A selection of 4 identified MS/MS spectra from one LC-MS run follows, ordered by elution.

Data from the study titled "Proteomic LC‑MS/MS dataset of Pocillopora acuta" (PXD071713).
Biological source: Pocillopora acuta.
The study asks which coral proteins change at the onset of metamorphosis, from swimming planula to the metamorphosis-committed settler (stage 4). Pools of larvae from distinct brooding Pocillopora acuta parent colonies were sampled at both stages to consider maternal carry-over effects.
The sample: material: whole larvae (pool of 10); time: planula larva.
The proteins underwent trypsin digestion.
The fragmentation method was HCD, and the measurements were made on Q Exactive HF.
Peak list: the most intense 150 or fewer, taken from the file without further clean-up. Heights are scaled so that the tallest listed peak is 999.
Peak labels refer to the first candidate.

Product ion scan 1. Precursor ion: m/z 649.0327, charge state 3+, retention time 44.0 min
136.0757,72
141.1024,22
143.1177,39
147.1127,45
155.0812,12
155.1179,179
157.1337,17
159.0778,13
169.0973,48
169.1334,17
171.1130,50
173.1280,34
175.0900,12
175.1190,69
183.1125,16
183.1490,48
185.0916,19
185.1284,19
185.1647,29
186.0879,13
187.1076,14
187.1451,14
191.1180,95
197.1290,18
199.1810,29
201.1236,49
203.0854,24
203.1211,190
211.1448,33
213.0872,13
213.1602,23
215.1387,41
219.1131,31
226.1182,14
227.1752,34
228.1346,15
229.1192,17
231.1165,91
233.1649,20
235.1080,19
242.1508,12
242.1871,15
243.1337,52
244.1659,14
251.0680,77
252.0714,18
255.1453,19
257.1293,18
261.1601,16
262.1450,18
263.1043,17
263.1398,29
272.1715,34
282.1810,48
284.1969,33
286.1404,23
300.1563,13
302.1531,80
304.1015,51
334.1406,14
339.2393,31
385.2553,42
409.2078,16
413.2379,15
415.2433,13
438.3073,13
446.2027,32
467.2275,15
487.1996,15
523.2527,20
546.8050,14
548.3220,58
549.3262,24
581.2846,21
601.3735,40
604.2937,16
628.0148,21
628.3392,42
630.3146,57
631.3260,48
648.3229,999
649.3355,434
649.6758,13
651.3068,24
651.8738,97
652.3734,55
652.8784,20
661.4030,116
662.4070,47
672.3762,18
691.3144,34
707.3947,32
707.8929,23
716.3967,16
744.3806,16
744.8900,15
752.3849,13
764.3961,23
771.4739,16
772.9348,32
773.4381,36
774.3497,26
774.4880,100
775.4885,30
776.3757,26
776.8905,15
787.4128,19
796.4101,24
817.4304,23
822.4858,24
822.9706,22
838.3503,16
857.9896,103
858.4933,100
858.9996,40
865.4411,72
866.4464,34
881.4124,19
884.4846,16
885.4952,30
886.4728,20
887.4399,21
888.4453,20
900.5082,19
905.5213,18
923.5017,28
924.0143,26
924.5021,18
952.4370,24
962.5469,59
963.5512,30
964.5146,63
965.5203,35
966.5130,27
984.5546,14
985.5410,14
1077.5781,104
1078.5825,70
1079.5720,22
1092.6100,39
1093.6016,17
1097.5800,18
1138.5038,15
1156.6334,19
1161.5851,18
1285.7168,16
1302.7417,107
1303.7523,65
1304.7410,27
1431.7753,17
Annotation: y1 +K at 147.1127, y3 +FD at 409.2078, y4 +N at 523.2527, y5 +Q at 651.3068, y6 +I at 764.3961, y7 +T at 865.4411, y8 +V at 964.5146, y9 +K at 1092.6100, y9^2+ at 546.8050, y11 +PL at 1302.7417, y11^2+ at 651.8738, y12 +E at 1431.7753, y12^2+ at 716.3967, y13^2+ +L at 772.9348, y14^2+ +V at 822.4858, y15^2+ +A at 857.9896, y16^2+ +M at 923.5017, b2 +VM at 231.1165, b3 +A at 302.1531, y11-17 at 1285.7168, y12-18^2+ at 707.3947, a2 at 203.1211, AVL internal at 284.1969, PLK internal at 339.2393, AVLE internal at 413.2379, PLKV internal at 438.3073, y11^2+ M+1 at 652.3734, y11^2+ M+2 at 652.8784, y12-18^2+ M+1 at 707.8929, y13^2+ M+1 at 773.4381, y15^2+ M+1 at 858.4933, y15^2+ M+2 at 858.9996, y7 M+1 at 866.4464, y8 M+1 at 965.5203, y11 M+1 at 1303.7523
Peptide matches:
1) VMAVLEPLKVTIQNFDK [secure, 99%]
Mods: none | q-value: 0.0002 | Source protein: Probable glutamine--tRNA ligase (PMEA_00017795, A0AAU9X4Y1)
Probably co-isolated: AFDGMILYLPR (2+, m/z 648.34): y1 at 175.1190, b2 at 219.1131, y2 at 272.1715, b3 at 334.1406, y3 at 385.2553, y4 at 548.3220, y5 at 661.4030, y6 at 774.4880, y7 at 905.5213, y8 at 962.5469, y9 at 1077.5781

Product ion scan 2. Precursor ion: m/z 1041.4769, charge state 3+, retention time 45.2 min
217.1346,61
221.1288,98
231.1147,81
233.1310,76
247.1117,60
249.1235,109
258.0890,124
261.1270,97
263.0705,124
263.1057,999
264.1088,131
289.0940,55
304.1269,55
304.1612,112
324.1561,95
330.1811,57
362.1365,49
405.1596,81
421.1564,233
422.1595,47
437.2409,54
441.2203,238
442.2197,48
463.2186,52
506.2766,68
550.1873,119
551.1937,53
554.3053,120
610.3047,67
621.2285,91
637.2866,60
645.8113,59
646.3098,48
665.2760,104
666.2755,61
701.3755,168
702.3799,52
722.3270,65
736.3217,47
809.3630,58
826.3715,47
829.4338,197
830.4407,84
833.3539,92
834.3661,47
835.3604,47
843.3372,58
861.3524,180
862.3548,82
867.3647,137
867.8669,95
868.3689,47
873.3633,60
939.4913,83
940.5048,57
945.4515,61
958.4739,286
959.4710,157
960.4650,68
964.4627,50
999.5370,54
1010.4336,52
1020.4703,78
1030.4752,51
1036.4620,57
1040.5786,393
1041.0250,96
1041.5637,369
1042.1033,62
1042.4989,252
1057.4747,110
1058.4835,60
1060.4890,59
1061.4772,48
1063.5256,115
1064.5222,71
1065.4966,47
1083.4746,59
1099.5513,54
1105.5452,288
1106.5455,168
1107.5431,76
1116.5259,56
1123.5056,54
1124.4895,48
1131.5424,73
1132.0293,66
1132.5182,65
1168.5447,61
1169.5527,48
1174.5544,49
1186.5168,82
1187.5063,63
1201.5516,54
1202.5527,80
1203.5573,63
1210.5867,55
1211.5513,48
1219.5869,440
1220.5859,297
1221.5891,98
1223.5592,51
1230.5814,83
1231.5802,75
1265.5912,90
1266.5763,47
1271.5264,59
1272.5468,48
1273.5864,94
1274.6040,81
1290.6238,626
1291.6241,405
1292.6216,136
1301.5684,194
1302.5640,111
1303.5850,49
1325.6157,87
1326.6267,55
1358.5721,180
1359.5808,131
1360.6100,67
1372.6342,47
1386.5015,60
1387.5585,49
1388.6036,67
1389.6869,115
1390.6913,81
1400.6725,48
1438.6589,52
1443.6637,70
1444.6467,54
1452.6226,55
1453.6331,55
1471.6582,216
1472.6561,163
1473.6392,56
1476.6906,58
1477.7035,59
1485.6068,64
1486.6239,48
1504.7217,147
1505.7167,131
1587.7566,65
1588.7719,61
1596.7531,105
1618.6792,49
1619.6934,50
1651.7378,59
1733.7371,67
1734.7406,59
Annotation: y2 +ER at 304.1612, y3 +H at 441.2203, y4 +L at 554.3053, y5 +F at 701.3755, y6 +Q at 829.4338, y7 +E at 958.4739, y8 +F at 1105.5452, y9 +N at 1219.5869, y9^2+ at 610.3047, y10 +A at 1290.6238, y10^2+ at 645.8113, y11 +V at 1389.6869, y12 +D at 1504.7217, y13 +M(+15.99) at 1651.7378, y13^2+ at 826.3715, y19^2+ at 1131.5424, b2 +FT at 249.1235, b4 +VD at 463.2186, b7 +C(+57.02)TH at 861.3524, b9 +PV at 1057.4747, b10 +E at 1186.5168, b11 +D at 1301.5684, b12 +G at 1358.5721, b13 +I at 1471.6582, b13^2+ at 736.3217, b14 +M(+15.99) at 1618.6792, b15 +D at 1733.7371, b15^2+ at 867.3647, y9-17 at 1202.5527, y10-17 at 1273.5864, y13-64 at 1587.7566, b2-18 at 231.1147, b3-18 at 330.1811, b7-18 at 843.3372, a2 at 221.1288, a13 at 1443.6637, IM(+15.99)-28 internal at 233.1310, IM(+15.99) internal at 261.1270, M(+15.99)D internal at 263.0705, M(+15.99)DV internal at 362.1365, y3 M+1 at 442.2197, y10^2+ M+1 at 646.3098, y5 M+1 at 702.3799, y6 M+1 at 830.4407, b7 M+1 at 862.3548, b15^2+ M+1 at 867.8669, b15^2+ M+2 at 868.3689, y7 M+1 at 959.4710, b9 M+1 at 1058.4835, y8 M+1 at 1106.5455, y8 M+2 at 1107.5431, y9-17 M+1 at 1203.5573, y9 M+1 at 1220.5859, y9 M+2 at 1221.5891, y10 M+1 at 1291.6241, y10 M+2 at 1292.6216, b11 M+1 at 1302.5640, b12 M+1 at 1359.5808, y11 M+1 at 1390.6913, b13 M+1 at 1472.6561, y12 M+1 at 1505.7167, y13-64 M+1 at 1588.7719, b14 M+1 at 1619.6934, b15 M+1 at 1734.7406
Peptide matches:
1) FTVDC(+57.02)THPVEDGIM(+15.99)DVANFEQFLHER [probable, 90%]
Mods: carbamidomethylation on C5 and oxidation on M14 | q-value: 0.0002 | Source protein: Large ribosomal subunit protein eL22 (pdam_00024707, A0A3M6UBZ1)

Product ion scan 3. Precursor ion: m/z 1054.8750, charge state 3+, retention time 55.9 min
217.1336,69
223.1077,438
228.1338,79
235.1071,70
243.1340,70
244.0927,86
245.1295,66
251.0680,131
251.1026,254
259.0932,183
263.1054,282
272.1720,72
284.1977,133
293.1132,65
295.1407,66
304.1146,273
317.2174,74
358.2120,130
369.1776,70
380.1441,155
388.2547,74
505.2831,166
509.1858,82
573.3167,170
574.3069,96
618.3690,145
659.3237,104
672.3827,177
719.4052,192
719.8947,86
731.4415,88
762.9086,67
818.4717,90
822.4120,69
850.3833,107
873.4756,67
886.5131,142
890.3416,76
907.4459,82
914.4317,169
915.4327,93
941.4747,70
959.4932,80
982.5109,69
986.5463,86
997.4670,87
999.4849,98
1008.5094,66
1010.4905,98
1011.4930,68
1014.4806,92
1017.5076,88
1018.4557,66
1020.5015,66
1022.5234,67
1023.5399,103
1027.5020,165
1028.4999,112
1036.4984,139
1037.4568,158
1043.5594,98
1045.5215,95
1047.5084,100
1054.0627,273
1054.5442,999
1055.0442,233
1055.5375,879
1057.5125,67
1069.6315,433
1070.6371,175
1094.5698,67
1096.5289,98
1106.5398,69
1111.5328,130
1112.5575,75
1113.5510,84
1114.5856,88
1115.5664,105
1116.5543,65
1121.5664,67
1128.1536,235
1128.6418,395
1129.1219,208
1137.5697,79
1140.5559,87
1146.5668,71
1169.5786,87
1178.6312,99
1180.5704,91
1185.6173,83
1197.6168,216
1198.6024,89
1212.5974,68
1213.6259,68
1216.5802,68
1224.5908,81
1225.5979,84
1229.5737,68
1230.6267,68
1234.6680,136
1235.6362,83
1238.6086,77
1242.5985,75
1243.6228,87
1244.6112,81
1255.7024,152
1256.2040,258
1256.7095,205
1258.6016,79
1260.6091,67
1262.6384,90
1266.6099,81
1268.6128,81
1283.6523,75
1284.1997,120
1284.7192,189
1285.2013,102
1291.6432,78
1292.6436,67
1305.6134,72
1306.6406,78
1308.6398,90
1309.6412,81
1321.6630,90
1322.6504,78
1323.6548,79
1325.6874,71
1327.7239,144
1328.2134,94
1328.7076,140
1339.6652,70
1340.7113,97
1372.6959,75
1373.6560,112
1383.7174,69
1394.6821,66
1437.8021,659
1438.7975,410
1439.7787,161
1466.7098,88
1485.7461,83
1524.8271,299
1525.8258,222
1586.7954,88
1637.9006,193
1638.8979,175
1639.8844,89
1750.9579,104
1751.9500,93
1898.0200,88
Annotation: y3 +LGK at 317.2174, y4 +A at 388.2547, y10 at 1069.6315, y14 at 1437.8021, y14^2+ at 719.4052, y15 +S at 1524.8271, y15^2+ at 762.9086, y16 +L at 1637.9006, y17 +I at 1750.9579, y21^2+ at 1128.1536, y24^2+ +PGT at 1255.7024, y25^2+ +G at 1284.1997, y26^2+ +S at 1327.7239, b2 +SY at 251.1026, b3 +E at 380.1441, b4 +E at 509.1858, b25^2+ at 1323.6548, y27-17^2+ at 1383.7174, b9-18 at 890.3416, a2 at 223.1077, PIF internal at 358.2120, PGVD internal at 369.1776, PIFF internal at 505.2831, y10 M+1 at 1070.6371, y24^2+ M+1 at 1256.2040, y24^2+ M+2 at 1256.7095, y14 M+1 at 1438.7975, y15 M+1 at 1525.8258, y16 M+1 at 1638.8979, y17 M+1 at 1751.9500
Peptide matches:
1) SYEESGPGTPIFFILSPGVDPLKDVEALGK [probable, 90%]
Mods: none | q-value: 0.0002 | Source protein: AAA+ ATPase domain-containing protein (PMEA_00018071, A0AAU9X6J9)

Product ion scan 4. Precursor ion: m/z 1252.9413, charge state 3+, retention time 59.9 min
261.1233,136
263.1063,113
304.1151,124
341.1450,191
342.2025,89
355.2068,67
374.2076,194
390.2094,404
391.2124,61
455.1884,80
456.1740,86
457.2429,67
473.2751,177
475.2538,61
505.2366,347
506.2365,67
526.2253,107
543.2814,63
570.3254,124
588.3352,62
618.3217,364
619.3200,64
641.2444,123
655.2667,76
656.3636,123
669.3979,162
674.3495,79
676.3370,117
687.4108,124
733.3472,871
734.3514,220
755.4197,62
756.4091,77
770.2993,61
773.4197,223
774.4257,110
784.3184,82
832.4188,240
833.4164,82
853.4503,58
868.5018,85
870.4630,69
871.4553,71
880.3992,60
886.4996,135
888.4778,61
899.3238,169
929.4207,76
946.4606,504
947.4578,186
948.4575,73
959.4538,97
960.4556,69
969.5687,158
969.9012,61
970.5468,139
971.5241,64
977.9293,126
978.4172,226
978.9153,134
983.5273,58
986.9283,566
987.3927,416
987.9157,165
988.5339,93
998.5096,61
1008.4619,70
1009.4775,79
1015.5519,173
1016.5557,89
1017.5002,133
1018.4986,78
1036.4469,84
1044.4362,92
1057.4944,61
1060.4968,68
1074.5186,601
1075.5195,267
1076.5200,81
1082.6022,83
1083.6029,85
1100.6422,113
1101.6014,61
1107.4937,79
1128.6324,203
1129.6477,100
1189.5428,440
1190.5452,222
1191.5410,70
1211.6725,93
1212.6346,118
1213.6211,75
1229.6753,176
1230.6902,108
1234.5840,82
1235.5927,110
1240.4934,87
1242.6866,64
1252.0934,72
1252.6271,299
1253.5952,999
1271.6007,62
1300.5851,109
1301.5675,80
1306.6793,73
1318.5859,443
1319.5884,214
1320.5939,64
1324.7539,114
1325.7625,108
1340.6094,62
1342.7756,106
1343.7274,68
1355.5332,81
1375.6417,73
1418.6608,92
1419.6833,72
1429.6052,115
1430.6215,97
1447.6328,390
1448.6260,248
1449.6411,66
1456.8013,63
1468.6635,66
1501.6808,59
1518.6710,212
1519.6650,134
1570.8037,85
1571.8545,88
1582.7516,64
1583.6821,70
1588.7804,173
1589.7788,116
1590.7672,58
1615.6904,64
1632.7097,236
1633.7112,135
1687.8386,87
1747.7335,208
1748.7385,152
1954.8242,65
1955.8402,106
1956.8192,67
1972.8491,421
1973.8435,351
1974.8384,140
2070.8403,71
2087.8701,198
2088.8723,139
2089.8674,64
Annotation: y3 +SQR at 390.2094, y4 +D at 505.2366, y5 +L at 618.3217, y6 +D at 733.3472, y7 +V at 832.4188, y8 +N at 946.4606, y9 +A at 1017.5002, y10 +G at 1074.5186, y11 +D at 1189.5428, y12 +E at 1318.5859, y13 +E at 1447.6328, y14 +A at 1518.6710, y15 +N at 1632.7097, y16 +D at 1747.7335, y18 +PQ at 1972.8491, y18^2+ at 986.9283, y19 +D at 2087.8701, y19^2+ at 1044.4362, b4 at 475.2538, b5 +L at 588.3352, b6 +V at 687.4108, b8 +SN at 888.4778, b10 +VI at 1100.6422, b11 +E at 1229.6753, b12 +L at 1342.7756, y10-17 at 1057.4944, y12-18 at 1300.5851, y12-17 at 1301.5675, y13-18 at 1429.6052, y15-17 at 1615.6904, y18-18 at 1954.8242, y18-17 at 1955.8402, y18-18^2+ at 977.9293, y18-17^2+ at 978.4172, y19-17 at 2070.8403, b4-18 at 457.2429, b5-18 at 570.3254, b6-18 at 669.3979, b8-18 at 870.4630, b8-17 at 871.4553, b10-17 at 1083.6029, b11-18 at 1211.6725, b12-18 at 1324.7539, PY internal at 261.1233, DPQ internal at 341.1450, VIE internal at 342.2025, LPY internal at 374.2076, PQDN internal at 455.1884, DPQD internal at 456.1740, PYLV internal at 473.2751, PQDNA internal at 526.2253, PQDNAE internal at 655.2667, PYLVSN internal at 674.3495, y3 M+1 at 391.2124, y4 M+1 at 506.2365, y5 M+1 at 619.3200, y6 M+1 at 734.3514, y7 M+1 at 833.4164, y8 M+1 at 947.4578, y8 M+2 at 948.4575, y18-17^2+ M+1 at 978.9153, y9 M+1 at 1018.4986, y10 M+1 at 1075.5195, y10 M+2 at 1076.5200, y11 M+1 at 1190.5452, y11 M+2 at 1191.5410, y12 M+1 at 1319.5884, y12 M+2 at 1320.5939, b12-18 M+1 at 1325.7625, y13 M+1 at 1448.6260, y13 M+2 at 1449.6411, y14 M+1 at 1519.6650, y15 M+1 at 1633.7112, y16 M+1 at 1748.7385, y18 M+1 at 1973.8435, y18 M+2 at 1974.8384, y19 M+1 at 2088.8723, y19 M+2 at 2089.8674
Peptide matches:
1) TLPYLVSNVIELLDVDPQDNAEEDGANVDLDSQR [secure, 99%]
Mods: none | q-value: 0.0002 | Source protein: AAA+ ATPase domain-containing protein (pdam_00003180, A0A3M6UAY9)